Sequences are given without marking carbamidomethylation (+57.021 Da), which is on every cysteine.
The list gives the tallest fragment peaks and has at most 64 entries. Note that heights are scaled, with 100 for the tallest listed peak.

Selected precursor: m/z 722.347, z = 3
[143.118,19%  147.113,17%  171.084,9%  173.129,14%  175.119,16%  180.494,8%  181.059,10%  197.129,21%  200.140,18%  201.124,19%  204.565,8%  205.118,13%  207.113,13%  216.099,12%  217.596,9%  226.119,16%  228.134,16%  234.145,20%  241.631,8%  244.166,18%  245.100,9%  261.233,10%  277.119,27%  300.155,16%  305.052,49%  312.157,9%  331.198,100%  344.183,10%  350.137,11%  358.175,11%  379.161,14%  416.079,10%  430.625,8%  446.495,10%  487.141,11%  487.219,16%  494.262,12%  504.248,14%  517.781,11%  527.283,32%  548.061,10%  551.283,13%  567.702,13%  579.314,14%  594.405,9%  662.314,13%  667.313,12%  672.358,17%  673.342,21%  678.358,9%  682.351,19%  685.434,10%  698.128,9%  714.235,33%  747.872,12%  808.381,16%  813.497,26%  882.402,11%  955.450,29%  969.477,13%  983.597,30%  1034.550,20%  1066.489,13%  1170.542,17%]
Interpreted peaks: 147.113 -> y1 +K, 234.145 -> y2 +S, 331.198 -> y3 +P, 494.262 -> y4 +Y, 551.283 -> y5 +G, 808.381 -> y7 +EQ, 955.450 -> y8 +F, 1170.542 -> y10 +SQ, 228.134 -> b2 +QV, 504.248 -> b4 +FE, 667.313 -> b5 +Y, 882.402 -> b7 +SQ, 662.314 -> y6-17, 1066.489 -> y9-17, 358.175 -> b3-17, 487.219 -> b4-17, 200.140 -> a2, 379.161 -> internal YSQ
Match: QVFEYSQISQFEQGYPSK
Confidence: 0.99
Modifications: none; Calculated monoisotopic mass: 2164.0113 Da; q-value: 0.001; Neutral mass: 2164.019 Da; Residues the ladder does not order: Q1-V2, F3-E4, S6-Q7, S9-Q10, E12-Q13

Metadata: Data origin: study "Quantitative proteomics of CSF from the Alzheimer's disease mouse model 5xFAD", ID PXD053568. The specimen is from Mus musculus. Recorded for this sample: material: cerebrospinal fluid. Proteolytic enzyme: trypsin. These are HCD spectra acquired on Q Exactive HF.